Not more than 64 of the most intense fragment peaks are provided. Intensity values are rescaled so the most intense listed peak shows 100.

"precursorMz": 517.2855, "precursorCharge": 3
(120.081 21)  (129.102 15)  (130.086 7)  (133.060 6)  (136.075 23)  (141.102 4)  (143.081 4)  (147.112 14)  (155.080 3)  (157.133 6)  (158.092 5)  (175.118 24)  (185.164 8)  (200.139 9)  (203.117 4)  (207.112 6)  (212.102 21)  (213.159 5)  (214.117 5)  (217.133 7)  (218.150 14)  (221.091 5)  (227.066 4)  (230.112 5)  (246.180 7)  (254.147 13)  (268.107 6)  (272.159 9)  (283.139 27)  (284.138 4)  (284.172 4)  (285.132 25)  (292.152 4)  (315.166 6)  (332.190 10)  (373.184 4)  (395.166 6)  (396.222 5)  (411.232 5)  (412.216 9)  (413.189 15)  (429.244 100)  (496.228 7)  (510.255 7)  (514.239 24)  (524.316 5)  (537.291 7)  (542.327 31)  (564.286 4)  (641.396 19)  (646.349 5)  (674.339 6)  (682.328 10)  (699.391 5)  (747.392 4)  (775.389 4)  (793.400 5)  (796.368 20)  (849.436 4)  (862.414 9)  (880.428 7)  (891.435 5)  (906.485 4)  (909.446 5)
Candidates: {"FHQTPANIVIPNAK": "high"}
Modifications: none
Calculated monoisotopic mass: 1548.8413 Da
Precursor mass error: -4.2 ppm
Cleavages seen: 11 of 13
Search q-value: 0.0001
Protein: Origin recognition complex subunit 1 (Orc1, Q9Z1N2)
Position in protein: 219-232
Protein's organism: Mus musculus
Measured neutral mass: 1548.835 Da
Order not shown by the fragments: F1-H2, P5-A6
Assignments: imm F at 120.081 | y1-H2O+ at 129.102 | y1-NH3+ at 130.086 | y1+ at 147.112 | internal IV-CO at 185.164 | y2-H2O+ at 200.139 | internal PN at 212.102 | internal IV at 213.159 | y2+ at 218.150 | internal QT at 230.112 | internal PAN at 283.139 | b2+ at 285.132 | y3-NH3+ at 315.166 | y3+ at 332.190 | internal PANI at 396.222 | y4-H2O+ at 411.232 | y4-NH3+ at 412.216 | b3+ at 413.189 | y4+ at 429.244 | b4-H2O+ at 496.228 | b4+ at 514.239 | y5+ at 542.327 | y6+ at 641.396 | b6+ at 682.328 | b7+ at 796.368 | b8-H2O+ at 891.435 | b8+ at 909.446

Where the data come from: Species of origin: Mus musculus. Sample conditions: material: male germ cells; fraction: fraction 5. Protease: trypsin. The peptide ions were fragmented by HCD; the mass spectrometer was Q Exactive HF.